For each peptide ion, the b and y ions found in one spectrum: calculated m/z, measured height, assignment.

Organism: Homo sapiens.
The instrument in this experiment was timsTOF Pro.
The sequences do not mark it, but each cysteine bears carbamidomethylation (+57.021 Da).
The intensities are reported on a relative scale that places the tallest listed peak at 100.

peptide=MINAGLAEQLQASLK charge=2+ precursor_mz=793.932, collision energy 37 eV
245.1318,57.4 [b2]
260.1969,27.2 [y2]
347.2289,47.5 [y3]
359.1747,45.0 [b3]
418.2660,75.7 [y4]
430.2119,34.2 [b4]
487.2333,22.3 [b5]
546.3246,24.3 [y5]
600.3174,67.3 [b6]
659.4086,29.7 [y6]
671.3545,24.8 [b7]
787.4672,40.6 [y7]
800.3971,21.3 [b8]
916.5098,44.6 [y8]
928.4557,43.1 [b9]
987.5469,100.0 [y9]
1100.6310,23.3 [y10]
1157.6525,23.3 [y11]
1228.6896,11.9 [y12]
1342.7325,13.9 [y13]

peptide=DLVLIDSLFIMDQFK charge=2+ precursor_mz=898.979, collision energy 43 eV
229.1183,90.6 [b2]
294.1812,45.0 [y2]
328.1867,100.0 [b3]
422.2398,20.0 [y3]
441.2708,66.7 [b4]
537.2667,28.9 [y4]
554.3548,40.0 [b5]
668.3073,50.5 [y5]
756.4138,29.4 [b7]
781.3913,26.1 [y6]
928.4597,71.1 [y7]
1016.5663,23.9 [b9]
1041.5438,22.8 [y8]
1128.5758,51.7 [y9]
1243.6028,5.6 [y10]
1356.6868,26.7 [y11]
1469.7709,20.0 [y12]

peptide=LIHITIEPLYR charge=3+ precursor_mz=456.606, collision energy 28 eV
338.1823,63.9 [y2]
346.2287,72.1 [b6++]
364.2343,69.7 [b3]
451.2664,80.3 [y3]
477.3184,53.3 [b4]
548.3191,100.0 [y4]
571.3218,51.7 [y9++]
578.3661,26.2 [b5]
677.3617,52.4 [y5]
691.4501,82.0 [b6]
820.4927,46.7 [b7]

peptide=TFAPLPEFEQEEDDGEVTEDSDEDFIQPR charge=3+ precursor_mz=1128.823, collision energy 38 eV
272.1717,89.0 [y2]
400.2303,93.6 [y3]
513.3143,62.4 [y4]
530.2973,74.3 [b5]
627.3501,59.6 [b6]
660.3828,100.0 [y5]
904.4523,87.2 [y7]
983.9111,79.8 [y17++]
1289.6049,17.4 [b11]

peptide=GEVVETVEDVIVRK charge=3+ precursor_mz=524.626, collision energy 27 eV
286.1397,26.7 [b3]
303.2139,19.3 [y2]
307.7210,27.8 [y5++]
385.2082,21.9 [b4]
402.2823,20.8 [y3]
429.7558,18.8 [y7++]
479.2900,32.1 [y8++]
514.2507,16.7 [b5]
515.3664,62.7 [y4]
529.8138,66.3 [y9++]
594.3351,57.3 [y10++]
614.4348,54.5 [y5]
615.2985,17.7 [b6]
643.8694,87.2 [y11++]
693.4036,45.5 [y12++]
729.4617,89.0 [y6]
858.5043,100.0 [y7]
957.5728,25.4 [y8]
1058.6205,6.2 [y9]
1187.6631,5.4 [y10]

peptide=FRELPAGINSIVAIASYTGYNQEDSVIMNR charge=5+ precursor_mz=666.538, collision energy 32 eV
420.2024,46.3 [y3]
433.2194,20.4 [b3]
533.2864,38.4 [y4]
543.2905,51.9 [b10++]
546.2611,22.7 [y9++]
546.3035,32.4 [b4]
599.8326,50.9 [b11++]
632.3549,23.1 [y5]
714.3933,100.0 [b6]
719.3868,40.3 [y6]
741.4274,36.1 [b14++]
771.4148,24.1 [b7]
834.4138,21.3 [y7]
884.4988,25.0 [b8]
952.5175,14.4 [b18++]
963.4564,30.6 [y8]
1205.5579,17.6 [y10]

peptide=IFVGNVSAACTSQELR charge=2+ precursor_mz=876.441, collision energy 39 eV
261.1598,95.5 [b2]
288.2030,59.9 [y2]
360.2282,100.0 [b3]
417.2496,69.7 [b4]
531.2925,84.1 [b5]
545.3042,32.6 [y4]
630.3610,70.5 [b6]
632.3362,68.2 [y5]
733.3839,43.2 [y6]
788.4301,40.2 [b8]
859.4672,42.4 [b9]
893.4146,37.1 [y7]
964.4517,44.7 [y8]
1019.4979,6.8 [b10]
1035.4888,36.4 [y9]
1122.5208,58.3 [y10]
1392.6536,37.9 [y13]

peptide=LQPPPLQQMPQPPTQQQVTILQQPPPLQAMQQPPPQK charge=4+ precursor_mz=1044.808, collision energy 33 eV
436.2554,62.4 [b4]
469.2769,46.1 [y4]
533.3082,52.5 [b5]
566.3297,41.8 [y5]
694.3882,36.9 [y6]
774.4509,44.7 [b7]
778.9163,100.0 [y14++]
822.4468,40.4 [y7]
842.9456,67.4 [y15++]
902.5095,34.0 [b8]
963.5169,42.6 [y17++]
1024.5244,34.7 [y9]
1033.5499,50.3 [b9]
1258.6613,36.2 [b11]
1556.8253,80.1 [y14]

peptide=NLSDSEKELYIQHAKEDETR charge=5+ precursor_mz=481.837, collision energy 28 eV
276.1666,42.7 [y2]
405.2092,48.0 [y3]
424.7090,100.0 [y7++]
452.2064,50.7 [b8++]
493.2385,58.6 [y8++]
520.2361,26.7 [y4]
557.2678,62.0 [y9++]
590.2800,37.3 [b10++]
613.8098,7.3 [y10++]
649.2787,64.6 [y5]
751.8835,52.0 [y12++]
774.3628,24.7 [b7]
777.3737,30.7 [y6]
779.3808,30.0 [b13++]
816.4048,75.3 [y13++]
848.4108,48.7 [y7]
985.4697,31.3 [y8]
1113.5283,26.0 [y9]

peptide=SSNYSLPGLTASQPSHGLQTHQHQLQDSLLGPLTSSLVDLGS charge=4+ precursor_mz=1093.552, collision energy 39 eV
391.1823,46.2 [y4]
452.1776,76.5 [b4]
490.2508,59.7 [y5]
539.2096,48.7 [b5]
603.3348,55.5 [y6]
652.2937,100.0 [b6]
690.3668,25.2 [y7]
749.3464,47.9 [b7]
814.3892,52.9 [b16++]
878.4465,29.4 [y9]
919.4520,77.3 [b9]
963.4713,61.3 [b19++]
991.5306,35.3 [y10]
1020.4996,24.4 [b10]
1088.5834,53.8 [y11]
1145.6049,46.2 [y12]
1306.6273,49.6 [b13]

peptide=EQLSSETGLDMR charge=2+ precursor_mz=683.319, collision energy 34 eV
258.1085,67.0 [b2]
306.1594,76.0 [y2]
371.1925,65.0 [b3]
458.2245,54.0 [b4]
534.2704,53.0 [y4]
545.2566,67.0 [b5]
591.2919,100.0 [y5]
692.3396,48.0 [y6]
821.3822,82.0 [y7]
908.4142,85.0 [y8]
995.4462,59.0 [y9]
1108.5303,33.0 [y10]

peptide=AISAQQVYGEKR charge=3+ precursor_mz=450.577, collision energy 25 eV
376.2085,42.9 [y6++]
471.2562,40.0 [b5]
489.2780,60.4 [y4]
504.2671,22.9 [y8++]
583.3016,48.3 [y10++]
652.3413,100.0 [y5]
751.4097,28.3 [y6]
861.4465,11.2 [b8]
879.4683,38.7 [y7]